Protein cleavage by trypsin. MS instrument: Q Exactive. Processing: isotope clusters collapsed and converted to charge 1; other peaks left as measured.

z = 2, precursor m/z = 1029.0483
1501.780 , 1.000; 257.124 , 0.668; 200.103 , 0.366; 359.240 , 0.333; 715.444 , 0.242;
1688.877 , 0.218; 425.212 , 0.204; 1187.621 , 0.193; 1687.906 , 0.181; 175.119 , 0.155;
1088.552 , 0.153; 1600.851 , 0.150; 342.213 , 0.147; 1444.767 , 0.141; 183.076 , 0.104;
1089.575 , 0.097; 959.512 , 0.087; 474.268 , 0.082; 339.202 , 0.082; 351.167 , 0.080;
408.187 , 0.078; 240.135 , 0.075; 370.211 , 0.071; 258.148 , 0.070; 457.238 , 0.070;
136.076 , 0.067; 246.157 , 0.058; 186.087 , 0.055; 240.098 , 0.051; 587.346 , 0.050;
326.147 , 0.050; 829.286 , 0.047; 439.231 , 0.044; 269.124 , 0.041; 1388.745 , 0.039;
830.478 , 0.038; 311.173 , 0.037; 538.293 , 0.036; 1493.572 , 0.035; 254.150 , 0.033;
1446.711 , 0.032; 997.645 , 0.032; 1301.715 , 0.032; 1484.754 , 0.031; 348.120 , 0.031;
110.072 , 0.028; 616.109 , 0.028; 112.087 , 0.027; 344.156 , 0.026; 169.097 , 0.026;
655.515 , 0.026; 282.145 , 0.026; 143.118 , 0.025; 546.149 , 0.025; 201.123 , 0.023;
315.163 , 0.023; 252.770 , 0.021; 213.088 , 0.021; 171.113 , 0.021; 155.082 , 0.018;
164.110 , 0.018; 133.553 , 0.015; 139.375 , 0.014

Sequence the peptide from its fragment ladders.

The 2+ precursor ion, m/z 1029.0483, has neutral mass 2056.082 Da.

y ions, from the C-terminus, starting at water plus a proton (19.018):
y1 175.119: +156.101 = R
y2 246.157: +71.038 = A
y3 359.240: +113.083 = L/I
y4 474.268: +115.028 = D
y5 587.346: +113.078 = L/I
y6 715.444: +128.098 = K
y7 830.478: +115.034 = D
y8 959.512: +129.034 = E
y9 1088.552: +129.040 = E
y10 1187.621: +99.069 = V
y(n) 1444.767: +257.146 = possibly E + K, or R + T (order not shown)
y(n) 1501.780: +57.013 = G
y(n) 1600.851: +99.071 = V
Last y ion to whole peptide (MH+): 456.24 = a gap, not read here

Stepping through the b ions from the N-terminus, beginning from a proton (1.007):
b2 200.103: +199.096 = possibly A + Q (order not shown)
b3 257.124: +57.021 = G
b4 370.211: +113.087 = L/I
b5 457.238: +87.027 = S

Putting the steps together: [199.096]GLSVG[257.146]VEEDKLDLAR. This is not a full sequence. L stands for leucine or isoleucine, which have the same mass.

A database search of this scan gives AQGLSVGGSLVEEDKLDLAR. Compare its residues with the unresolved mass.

199.096 = AQ (calculated 199.096)
257.146 = GSL (calculated 257.138)
The whole peptide comes to 2056.080 Da, against 2056.082 measured.

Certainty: 99%
What each peak is:
175.119 → y1
246.157 → y2
359.240 → y3
474.268 → y4
587.346 → y5
715.444 → y6
830.478 → y7
959.512 → y8
1088.552 → y9
1187.621 → y10
1444.767 → y13
1501.780 → y14
1600.851 → y15
1687.906 → y16
200.103 → b2
257.124 → b3
370.211 → b4
457.238 → b5
342.213 → y3-NH3
1484.754 → y14-NH3
183.076 → b2-NH3
240.098 → b3-NH3
439.231 → b5-H2O
538.293 → b6-H2O
143.118 → int GL-CO
171.113 → int GL
186.087 → int QG
201.123 → int LS
315.163 → int GGSL
112.087 → imm R-NH3